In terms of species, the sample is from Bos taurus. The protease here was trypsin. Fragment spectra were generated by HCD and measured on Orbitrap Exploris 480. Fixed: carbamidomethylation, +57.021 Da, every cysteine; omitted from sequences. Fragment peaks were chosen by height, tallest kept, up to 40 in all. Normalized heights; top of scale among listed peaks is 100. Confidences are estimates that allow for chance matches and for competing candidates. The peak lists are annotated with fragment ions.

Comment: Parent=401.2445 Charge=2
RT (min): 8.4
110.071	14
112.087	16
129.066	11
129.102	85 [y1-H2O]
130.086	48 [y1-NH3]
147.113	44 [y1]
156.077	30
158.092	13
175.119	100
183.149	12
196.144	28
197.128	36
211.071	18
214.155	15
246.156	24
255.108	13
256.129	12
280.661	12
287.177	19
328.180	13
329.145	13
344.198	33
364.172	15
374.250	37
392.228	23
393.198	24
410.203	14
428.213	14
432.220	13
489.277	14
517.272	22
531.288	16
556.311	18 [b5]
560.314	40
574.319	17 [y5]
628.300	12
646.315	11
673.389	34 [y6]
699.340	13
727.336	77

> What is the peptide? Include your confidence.
KVQEAVK
Match confidence: 98%

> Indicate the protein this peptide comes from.
Aldehyde dehydrogenase family 3 member A2 (ALDH3A2, A0A3Q1LJ52), residues 305 to 311.

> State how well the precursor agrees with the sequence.
From the calculated m/z, 401.2451, an error of -1.4 ppm follows.

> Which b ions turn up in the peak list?
b5.

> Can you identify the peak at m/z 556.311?
The peak at m/z 556.311 is the ion b5, which here means the first 5 residues (KVQEA), charge 1+.